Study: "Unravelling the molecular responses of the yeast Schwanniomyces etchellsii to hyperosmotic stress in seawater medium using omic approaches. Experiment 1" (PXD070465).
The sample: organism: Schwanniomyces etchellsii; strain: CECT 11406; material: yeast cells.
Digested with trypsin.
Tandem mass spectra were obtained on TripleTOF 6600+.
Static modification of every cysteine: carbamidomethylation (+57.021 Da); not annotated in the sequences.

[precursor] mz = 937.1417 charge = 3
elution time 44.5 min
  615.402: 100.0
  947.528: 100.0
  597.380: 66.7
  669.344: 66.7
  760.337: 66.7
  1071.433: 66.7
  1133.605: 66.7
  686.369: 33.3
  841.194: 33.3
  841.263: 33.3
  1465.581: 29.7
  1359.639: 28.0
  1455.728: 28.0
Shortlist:
- AISESGVDPADIFGIGFDATCSLVVLR [60%]
Fragment matches: 669.344 -> y12(2+) | 947.528 -> y8 | 1133.605 -> y10 | 1359.639 -> b14